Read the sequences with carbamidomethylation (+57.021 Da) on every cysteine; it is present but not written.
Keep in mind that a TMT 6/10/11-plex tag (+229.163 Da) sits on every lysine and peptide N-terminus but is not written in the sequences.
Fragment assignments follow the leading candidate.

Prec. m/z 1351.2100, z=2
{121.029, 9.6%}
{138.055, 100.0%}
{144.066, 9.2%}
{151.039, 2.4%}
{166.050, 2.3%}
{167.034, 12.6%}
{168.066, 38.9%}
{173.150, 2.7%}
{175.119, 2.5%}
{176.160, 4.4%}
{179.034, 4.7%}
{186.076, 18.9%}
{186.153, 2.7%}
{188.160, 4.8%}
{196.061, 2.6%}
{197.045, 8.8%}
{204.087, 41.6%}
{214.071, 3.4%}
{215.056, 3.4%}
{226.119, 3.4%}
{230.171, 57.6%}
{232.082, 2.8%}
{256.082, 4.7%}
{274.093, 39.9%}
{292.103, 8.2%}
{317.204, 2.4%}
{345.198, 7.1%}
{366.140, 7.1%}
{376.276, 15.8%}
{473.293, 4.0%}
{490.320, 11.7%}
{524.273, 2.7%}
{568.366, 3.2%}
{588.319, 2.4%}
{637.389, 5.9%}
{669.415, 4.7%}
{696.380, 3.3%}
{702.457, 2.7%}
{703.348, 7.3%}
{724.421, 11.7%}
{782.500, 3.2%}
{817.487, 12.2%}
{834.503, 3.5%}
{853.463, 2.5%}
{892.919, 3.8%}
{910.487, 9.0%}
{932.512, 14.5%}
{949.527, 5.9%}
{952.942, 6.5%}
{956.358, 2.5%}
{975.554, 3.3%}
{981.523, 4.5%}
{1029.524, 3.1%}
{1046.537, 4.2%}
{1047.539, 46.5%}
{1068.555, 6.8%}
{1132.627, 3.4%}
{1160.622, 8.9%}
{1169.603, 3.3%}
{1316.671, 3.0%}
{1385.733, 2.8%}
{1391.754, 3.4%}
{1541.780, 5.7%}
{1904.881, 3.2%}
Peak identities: 230.171 intact tag, 317.204 a1, 345.198 b1, 376.276 y1, 473.293 y2-NH3, 490.320 y2, 588.319 KDD internal, 637.389 y3, 702.457 b2, 703.348 KDDD internal, 724.421 y4, 817.487 b3, 853.463 y5, 910.487 y6, 932.512 b4, 981.523 y7, 1029.524 b5-H2O, 1047.539 b5, 1068.555 y8, 1132.627 a6, 1160.622 b6, 1169.603 y9, 1316.671 y10, 1385.733 b8, 1541.780 y12
Leading candidate: DKDDDLPQFTSAGESFNK (confident, 99%)
Calculated monoisotopic mass: 2700.3851 Da; Mass error: +7.5 ppm; Intensity explained: 39%; Cleavages seen: 16 of 17; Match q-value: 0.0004

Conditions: The biological source of the sample is Mus musculus. Sample details: material: skeletal muscle. For digestion, trypsin was used. These spectra were measured on Q Exactive HF.